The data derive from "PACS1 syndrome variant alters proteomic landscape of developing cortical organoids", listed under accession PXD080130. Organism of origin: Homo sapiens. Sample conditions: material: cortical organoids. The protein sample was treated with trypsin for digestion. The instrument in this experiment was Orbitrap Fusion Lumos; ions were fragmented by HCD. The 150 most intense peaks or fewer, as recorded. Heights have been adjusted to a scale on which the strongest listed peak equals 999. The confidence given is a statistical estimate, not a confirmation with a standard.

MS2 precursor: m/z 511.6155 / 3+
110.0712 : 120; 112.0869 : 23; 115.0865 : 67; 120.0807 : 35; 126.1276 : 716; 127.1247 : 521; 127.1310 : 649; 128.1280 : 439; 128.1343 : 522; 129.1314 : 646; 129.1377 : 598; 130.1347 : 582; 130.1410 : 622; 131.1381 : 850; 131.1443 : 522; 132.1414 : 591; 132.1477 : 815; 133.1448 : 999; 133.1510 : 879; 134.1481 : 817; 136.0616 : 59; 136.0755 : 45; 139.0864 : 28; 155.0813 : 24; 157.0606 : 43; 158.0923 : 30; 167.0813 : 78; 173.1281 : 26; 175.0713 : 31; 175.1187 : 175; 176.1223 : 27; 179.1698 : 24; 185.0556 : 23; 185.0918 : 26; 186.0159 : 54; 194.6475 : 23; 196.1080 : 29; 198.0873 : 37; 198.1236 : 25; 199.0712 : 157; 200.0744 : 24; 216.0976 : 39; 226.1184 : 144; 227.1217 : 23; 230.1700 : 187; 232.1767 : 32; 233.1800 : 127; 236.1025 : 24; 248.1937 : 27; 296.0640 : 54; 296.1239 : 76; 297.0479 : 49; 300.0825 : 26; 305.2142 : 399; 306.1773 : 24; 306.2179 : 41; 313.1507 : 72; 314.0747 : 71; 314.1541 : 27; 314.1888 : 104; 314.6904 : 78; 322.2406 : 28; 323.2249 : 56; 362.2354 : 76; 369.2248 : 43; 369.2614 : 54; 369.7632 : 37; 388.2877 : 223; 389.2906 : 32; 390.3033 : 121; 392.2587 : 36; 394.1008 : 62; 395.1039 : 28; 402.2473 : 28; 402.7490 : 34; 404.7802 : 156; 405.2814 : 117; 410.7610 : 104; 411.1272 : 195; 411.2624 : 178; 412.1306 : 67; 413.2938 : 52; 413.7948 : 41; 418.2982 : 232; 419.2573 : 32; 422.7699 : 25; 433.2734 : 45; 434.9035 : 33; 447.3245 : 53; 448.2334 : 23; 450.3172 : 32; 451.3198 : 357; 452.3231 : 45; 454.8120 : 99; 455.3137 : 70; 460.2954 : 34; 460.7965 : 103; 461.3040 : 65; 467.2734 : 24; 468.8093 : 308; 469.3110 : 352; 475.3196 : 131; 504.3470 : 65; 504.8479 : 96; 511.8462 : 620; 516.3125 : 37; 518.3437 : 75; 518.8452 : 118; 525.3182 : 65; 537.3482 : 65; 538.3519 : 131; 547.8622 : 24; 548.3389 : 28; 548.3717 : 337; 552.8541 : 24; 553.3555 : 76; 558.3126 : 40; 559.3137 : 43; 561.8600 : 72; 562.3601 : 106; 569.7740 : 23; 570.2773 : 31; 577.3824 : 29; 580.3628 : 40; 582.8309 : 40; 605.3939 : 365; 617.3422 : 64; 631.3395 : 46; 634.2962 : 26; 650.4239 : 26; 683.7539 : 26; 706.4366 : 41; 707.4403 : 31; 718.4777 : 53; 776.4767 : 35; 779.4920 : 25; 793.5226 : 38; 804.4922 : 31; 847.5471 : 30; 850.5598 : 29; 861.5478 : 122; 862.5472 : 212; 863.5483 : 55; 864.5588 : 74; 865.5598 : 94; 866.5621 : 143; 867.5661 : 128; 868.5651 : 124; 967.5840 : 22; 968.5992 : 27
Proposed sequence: [+304.2071]-K[+304.2071]AQVSPQS[+79.9663]
Certainty: 99%
PTMs: a TMTpro tag on the N-terminus, a TMTpro tag on K1 and phosphorylation on S8
Formula: C51[13C]14H112N13[15N]4O22P
Calculated mass: 1531.8257 Da
Cleavages seen: 7 of 7
Protein's organism: Homo sapiens
Measured neutral mass: 1531.825 Da
Order taken from the database: none
Peaks accounted for: 186.0159 = y1+, 314.0747 = y2+, 411.1272 = y3+, 369.2614 = b1++, 404.7802 = b2++, 468.8093 = b3++, 518.3437 = b4++, 561.8600 = b5++, 216.0976 = y2-H3PO4+, 296.0640 = y2-H2O+, 297.0479 = y2-NH3+, 313.1507 = y3-H3PO4+, 394.1008 = y3-NH3+, 460.2954 = b3-NH3++, 552.8541 = b5-H2O++, 305.2142 = intact tag, 126.1276 = reporter, 127.1247 = reporter, 127.1310 = reporter, 128.1280 = reporter, 128.1343 = reporter, 129.1314 = reporter, 129.1377 = reporter, 130.1347 = reporter, 130.1410 = reporter, 131.1381 = reporter, 131.1443 = reporter, 132.1414 = reporter, 132.1477 = reporter, 133.1448 = reporter, 133.1510 = reporter, 134.1481 = reporter, 306.2179 = intact tag 13C, 314.1541 = y3-H3PO4+ 13C, 369.7632 = b1++ 13C, 395.1039 = y3-NH3+ 13C, 405.2814 = b2++ 13C, 412.1306 = y3+ 13C, 469.3110 = b3++ 13C